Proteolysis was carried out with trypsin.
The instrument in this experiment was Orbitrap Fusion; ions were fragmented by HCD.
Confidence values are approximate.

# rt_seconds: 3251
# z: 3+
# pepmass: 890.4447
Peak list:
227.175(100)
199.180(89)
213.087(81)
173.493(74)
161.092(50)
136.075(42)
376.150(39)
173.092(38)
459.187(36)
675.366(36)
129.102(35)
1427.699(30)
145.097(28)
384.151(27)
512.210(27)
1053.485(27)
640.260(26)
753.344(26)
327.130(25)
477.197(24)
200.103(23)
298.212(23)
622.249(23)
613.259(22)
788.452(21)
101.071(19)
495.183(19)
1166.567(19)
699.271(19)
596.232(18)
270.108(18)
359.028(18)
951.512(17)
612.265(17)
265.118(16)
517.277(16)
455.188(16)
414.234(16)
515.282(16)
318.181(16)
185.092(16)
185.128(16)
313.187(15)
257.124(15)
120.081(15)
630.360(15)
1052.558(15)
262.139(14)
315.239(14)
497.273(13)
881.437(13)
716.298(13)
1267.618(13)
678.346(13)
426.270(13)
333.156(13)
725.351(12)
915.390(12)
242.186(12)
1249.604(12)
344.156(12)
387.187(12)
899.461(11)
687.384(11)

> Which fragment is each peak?
161.092: y2 | 262.139: y3 | 675.366: y7 | 788.452: y8 | 951.512: y9 | 1052.558: y10 | 1427.699: y13 | 227.175: b2 | 298.212: b3 | 426.270: b4 | 630.360: b6 | 687.384: b7 | 899.461: b9 | 199.180: a2 | 257.124: internal AQG | 270.108: internal GPD | 313.187: internal LAQ | 327.130: internal PDN | 333.156: internal QGF | 344.156: internal NQT | 376.150: internal PDY | 384.151: internal GPDN | 387.187: internal GDIT | 414.234: internal LKGD | 455.188: internal PDNQ | 477.197: internal TPDY | 640.260: internal PDYTY | 753.344: internal PDYTYL | 101.071: immonium Q | 120.081: immonium F | 136.075: immonium Y

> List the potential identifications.
ILAQGFGPDNQTPDYTYLKGDITAA
ID confidence: 99%

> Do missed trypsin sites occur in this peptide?
Uncut after K19; total 1.

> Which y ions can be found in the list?
y2, y3, y7, y8, y9, y10 and y13.

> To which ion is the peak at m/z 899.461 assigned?
m/z: 899.461 | Ion: b9 | Description: the first 9 residues (ILAQGFGPD), charge 1+

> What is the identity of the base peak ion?
What appears at m/z 227.175 is b2, namely the first 2 residues (IL), charge 1+.